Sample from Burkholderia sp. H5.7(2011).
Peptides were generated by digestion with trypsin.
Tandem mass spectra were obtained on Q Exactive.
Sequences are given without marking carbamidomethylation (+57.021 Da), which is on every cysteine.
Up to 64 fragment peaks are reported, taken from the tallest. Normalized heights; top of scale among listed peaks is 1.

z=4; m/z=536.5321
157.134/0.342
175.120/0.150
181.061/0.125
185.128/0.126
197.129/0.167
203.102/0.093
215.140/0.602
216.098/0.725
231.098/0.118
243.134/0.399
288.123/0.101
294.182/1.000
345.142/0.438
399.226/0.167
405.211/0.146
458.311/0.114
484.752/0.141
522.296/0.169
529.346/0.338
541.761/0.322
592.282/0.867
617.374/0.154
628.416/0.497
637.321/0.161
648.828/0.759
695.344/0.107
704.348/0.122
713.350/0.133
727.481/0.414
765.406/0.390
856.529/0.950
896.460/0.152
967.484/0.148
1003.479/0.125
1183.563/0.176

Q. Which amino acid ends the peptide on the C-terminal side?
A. Lysine, symbol K.

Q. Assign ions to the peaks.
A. 294.182 [y2 +FK]; 522.296 [y4 +VE]; 637.321 [y5 +D]; 765.406 [y6 +K]; 896.460 [y7 +M]; 967.484 [y8 +A]; 541.761 [y9++ +D]; 1183.563 [y10 +T]; 592.282 [y10++]; 648.828 [y11++ +L]; 713.350 [y12++ +E]; 617.374 [b5]; 405.211 [y3-H2O]; 704.348 [y12-H2O++]; 197.129 [int(LT-H2O)]; 203.102 [int(TE-CO)]; 215.140 [int(LT)]; 231.098 [int(TE)]; 243.134 [int(LE)]

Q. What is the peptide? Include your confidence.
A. VKLEFTELTDAMKDVEFK
Match probability: 0.99
Other possibilities: none found